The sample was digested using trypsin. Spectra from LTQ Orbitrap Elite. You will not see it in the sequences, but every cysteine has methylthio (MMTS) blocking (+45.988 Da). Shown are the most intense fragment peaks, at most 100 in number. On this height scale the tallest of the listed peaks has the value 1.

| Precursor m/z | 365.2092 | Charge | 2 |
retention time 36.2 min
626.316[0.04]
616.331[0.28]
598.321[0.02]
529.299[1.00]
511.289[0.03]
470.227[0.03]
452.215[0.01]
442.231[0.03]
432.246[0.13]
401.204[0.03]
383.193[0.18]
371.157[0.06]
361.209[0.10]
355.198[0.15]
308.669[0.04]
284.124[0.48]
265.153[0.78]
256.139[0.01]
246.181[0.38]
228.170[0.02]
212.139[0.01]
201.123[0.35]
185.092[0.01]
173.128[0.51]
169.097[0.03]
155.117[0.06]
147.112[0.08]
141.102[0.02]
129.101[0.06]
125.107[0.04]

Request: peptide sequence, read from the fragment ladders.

For the precursor at m/z 365.2092 in charge state 2+, the neutral mass is 728.404 Da.

Series: y; read from: C-terminus; start: water plus a proton (19.018):
y1 147.112: +128.094 = K
y2 246.181: +99.069 = V
y3 361.209: +115.028 = D
y4 432.246: +71.037 = A
y5 529.299: +97.053 = P
y6 616.331: +87.032 = S
Final y -> MH+: 113.08 = L/I

It matches LSPADVK, which is 728.407 Da by calculation. The ladders do not distinguish L from I.

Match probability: 0.99
Ions assigned: y5 = 529.299, y5++ = 265.153, a2 = 173.128, internal PAD = 284.124, y2 = 246.181, b2 = 201.123, y6 = 616.331, internal PADV = 383.193, y4 = 432.246, y3 = 361.209, y1 = 147.112, internal SPAD = 371.157, y1-H2O = 129.101, y6++ = 308.669, internal PA = 169.097, y5-H2O = 511.289, y2-H2O = 228.170, internal PA-CO = 141.102, y6-H2O = 598.321, internal SP = 185.092